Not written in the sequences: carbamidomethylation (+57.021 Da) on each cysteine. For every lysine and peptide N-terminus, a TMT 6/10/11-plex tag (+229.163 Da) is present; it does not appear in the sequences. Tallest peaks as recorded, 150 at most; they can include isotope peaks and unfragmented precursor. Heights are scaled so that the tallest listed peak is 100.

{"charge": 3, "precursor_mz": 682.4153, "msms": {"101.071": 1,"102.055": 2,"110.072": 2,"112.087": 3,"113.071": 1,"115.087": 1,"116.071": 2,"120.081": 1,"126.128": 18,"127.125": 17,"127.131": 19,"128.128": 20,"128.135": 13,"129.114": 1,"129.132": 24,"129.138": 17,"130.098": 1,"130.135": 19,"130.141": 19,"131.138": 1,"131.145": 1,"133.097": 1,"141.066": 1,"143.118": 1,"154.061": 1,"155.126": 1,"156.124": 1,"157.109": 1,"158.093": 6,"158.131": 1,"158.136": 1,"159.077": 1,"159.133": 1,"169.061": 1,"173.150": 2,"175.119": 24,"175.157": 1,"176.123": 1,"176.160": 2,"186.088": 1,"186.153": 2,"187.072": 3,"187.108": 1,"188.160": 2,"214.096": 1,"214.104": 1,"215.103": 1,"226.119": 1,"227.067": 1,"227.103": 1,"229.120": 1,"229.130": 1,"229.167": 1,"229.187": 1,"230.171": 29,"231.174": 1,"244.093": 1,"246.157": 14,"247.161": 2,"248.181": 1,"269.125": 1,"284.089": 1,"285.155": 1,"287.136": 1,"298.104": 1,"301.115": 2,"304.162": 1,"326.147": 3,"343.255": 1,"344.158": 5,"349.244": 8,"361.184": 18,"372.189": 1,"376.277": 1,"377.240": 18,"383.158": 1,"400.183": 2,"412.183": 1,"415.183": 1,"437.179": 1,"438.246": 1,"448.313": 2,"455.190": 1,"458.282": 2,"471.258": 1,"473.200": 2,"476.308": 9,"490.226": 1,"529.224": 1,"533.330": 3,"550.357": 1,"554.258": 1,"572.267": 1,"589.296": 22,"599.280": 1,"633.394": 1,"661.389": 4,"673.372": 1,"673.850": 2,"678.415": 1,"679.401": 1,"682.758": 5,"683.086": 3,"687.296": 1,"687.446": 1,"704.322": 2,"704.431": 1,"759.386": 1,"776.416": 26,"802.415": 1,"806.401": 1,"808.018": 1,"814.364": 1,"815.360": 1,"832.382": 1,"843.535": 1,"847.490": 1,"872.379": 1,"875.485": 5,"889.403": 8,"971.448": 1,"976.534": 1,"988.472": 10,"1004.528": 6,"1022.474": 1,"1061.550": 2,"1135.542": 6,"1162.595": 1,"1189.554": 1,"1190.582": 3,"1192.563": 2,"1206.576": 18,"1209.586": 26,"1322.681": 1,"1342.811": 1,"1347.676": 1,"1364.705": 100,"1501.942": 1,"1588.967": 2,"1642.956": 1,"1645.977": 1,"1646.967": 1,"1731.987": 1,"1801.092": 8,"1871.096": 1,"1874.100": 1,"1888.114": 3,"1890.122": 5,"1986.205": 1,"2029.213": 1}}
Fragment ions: y1 +R (175.12) | y2 +A (246.16) | y3 +D (361.18) | y6 +QLA (673.37) | y7 +E (802.42) | b1 +I (343.26) | b2 +D (458.28) | b11 (1871.10) | y1-18 (157.11) | y1-17 (158.09) | y2-17 (229.13) | y3-17 (344.16) | Imm-Q (101.07) | Imm-E (102.06) | Imm-R-17 (112.09) | Imm-R (129.11) | whole tag (230.17) | reporter (126.13) | reporter (127.13) | reporter (127.13) | reporter (128.13) | reporter (128.14) | reporter (129.13) | reporter (129.14) | reporter (130.14) | reporter (130.14) | reporter (131.14) | reporter (131.15) | y1+i (176.12) | whole tag+i (231.17) | y2+i (247.16)
ID: IDAKKEQLADAR - 0.90
Formula: C81[13C]12H160N21[15N]3O26 | Precursor mass error: -0.4 ppm | Explained intensity: 42% | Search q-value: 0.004 | Protein match: DNA topoisomerase 1 (TOP1, P11387) | Position in protein: 651-662 | Protein's organism: Homo sapiens | Observed mass: 2044.224 Da | Stretches of unproven order: A3-K5, Q7-A9

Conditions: Organism of origin: Homo sapiens. Sample conditions: strain: iPSC line with NKX2-1 GFP and SFTPC tdTomato reporters; material: iPSC-derived alveolar epithelial type 2 cells; genotype: doxycycline-inducible KRAS G12D in AAVS1; extract: whole proteome; tmt mix: doxycycline vs vehicle. Digestion of the proteins employed trypsin. Measured on Q Exactive HF-X. Fragment peaks have been charge-reduced to 1+ wherever their charge could be determined.